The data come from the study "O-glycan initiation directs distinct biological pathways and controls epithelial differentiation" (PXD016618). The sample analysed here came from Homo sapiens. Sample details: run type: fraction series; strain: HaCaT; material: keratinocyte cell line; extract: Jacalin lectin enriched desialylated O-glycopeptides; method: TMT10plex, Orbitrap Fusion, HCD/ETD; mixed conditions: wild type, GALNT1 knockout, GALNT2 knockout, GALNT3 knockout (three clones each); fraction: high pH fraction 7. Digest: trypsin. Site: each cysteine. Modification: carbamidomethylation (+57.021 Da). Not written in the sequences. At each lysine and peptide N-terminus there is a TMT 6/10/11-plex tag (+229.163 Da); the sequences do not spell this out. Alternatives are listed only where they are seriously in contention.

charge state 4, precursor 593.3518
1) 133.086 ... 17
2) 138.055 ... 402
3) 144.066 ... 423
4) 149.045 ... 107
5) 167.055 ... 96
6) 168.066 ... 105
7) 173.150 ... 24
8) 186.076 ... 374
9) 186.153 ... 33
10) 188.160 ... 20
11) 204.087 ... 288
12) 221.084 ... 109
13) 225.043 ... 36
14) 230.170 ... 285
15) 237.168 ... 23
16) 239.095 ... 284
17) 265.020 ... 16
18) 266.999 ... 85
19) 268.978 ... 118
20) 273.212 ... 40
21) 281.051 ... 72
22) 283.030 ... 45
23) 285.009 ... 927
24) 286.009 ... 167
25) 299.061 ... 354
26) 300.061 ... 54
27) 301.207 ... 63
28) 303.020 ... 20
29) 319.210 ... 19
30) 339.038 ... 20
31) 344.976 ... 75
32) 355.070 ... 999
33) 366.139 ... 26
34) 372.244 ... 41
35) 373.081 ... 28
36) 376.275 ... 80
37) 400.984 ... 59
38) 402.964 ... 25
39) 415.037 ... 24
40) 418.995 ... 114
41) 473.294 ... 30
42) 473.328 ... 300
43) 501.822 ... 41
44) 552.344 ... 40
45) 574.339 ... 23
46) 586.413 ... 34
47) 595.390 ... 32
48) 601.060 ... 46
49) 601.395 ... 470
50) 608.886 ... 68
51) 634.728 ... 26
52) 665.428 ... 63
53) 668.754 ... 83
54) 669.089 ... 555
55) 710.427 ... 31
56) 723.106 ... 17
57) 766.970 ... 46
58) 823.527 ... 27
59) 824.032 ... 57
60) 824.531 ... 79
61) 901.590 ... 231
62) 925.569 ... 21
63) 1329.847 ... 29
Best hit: AATTAKTLIPK, carrying O-linked sugar of composition HexNAc2Hex1 (+568.212 Da) at an undetermined site (confidence 90%)
Observed mass: 2369.378 Da
Marked peaks:
m/z 138.06: HexNAc fragment oxonium
m/z 144.07: HexNAc fragment oxonium
m/z 168.07: HexNAc-2H2O oxonium
m/z 186.08: HexNAc-H2O oxonium
m/z 204.09: HexNAc oxonium
m/z 230.17: whole tag
m/z 237.17: y2^2+
m/z 273.21: a1
m/z 301.21: b1
m/z 366.14: HexHexNAc oxonium
m/z 372.24: b2
m/z 376.28: y1
m/z 473.29: b3
m/z 473.33: y2
m/z 501.82: b6^2+
m/z 552.34: b7^2+
m/z 574.34: b4
m/z 586.41: y3
m/z 601.40: Y0^3+
m/z 608.89: b8^2+
m/z 665.43: b9^2+
m/z 669.09: Y1^3+
m/z 901.59: Y0^2+
m/z 1329.85: b9